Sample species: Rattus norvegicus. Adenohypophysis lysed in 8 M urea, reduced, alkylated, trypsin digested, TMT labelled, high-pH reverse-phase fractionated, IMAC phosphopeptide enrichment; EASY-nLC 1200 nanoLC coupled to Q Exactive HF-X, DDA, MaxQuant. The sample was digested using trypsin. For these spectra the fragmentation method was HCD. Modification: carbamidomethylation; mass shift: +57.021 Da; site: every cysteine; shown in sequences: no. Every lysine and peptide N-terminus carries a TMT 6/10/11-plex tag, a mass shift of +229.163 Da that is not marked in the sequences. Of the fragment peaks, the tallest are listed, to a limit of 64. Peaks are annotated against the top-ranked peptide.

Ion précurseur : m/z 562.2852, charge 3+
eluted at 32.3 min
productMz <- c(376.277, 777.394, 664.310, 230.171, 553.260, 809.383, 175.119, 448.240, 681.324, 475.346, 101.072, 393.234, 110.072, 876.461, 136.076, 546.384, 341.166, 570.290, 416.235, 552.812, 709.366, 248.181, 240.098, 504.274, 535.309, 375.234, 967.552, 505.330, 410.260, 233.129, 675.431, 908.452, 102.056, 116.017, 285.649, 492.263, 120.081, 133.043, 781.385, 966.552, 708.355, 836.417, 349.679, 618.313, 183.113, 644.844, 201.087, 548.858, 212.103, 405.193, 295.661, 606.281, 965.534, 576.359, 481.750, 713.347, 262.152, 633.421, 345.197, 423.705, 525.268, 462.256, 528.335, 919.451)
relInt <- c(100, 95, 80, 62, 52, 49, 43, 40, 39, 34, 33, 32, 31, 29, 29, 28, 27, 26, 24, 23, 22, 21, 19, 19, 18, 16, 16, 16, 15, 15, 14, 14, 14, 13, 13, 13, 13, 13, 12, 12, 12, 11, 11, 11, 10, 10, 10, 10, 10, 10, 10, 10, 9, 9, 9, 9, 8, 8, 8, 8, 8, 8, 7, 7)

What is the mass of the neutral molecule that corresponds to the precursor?
The m/z less the proton mass (1.00728), all multiplied by 3, is 1683.834 Da.

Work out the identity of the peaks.
777.394 (y6) | 664.310 (y5) | 230.171 (cleaved tag) | 553.260 (b2) | 809.383 (b4) | 175.119 (y1) | 681.324 (b3) | 101.072 (immonium Q) | 393.234 (b1) | 876.461 (y7) | 136.076 (immonium Y) | 504.274 (y4) | 375.234 (y3) | 908.452 (b5) | 102.056 (immonium E) | 133.043 (immonium C(cam)) | 781.385 (a4) | 525.268 (a2)

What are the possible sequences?
YCQQVLCETVR
Confidence in the match: firm, 99%

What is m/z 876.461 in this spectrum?
m/z 876.461 is assigned as y7, that is, the last 7 residues (VLCETVR), charge 1+.

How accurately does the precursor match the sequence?
The calculated m/z is 562.2831, so the error is +3.7 ppm.

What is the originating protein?
Cytochrome P450 20A1 (Cyp20a1, Q6P7D4), residues 325 to 335.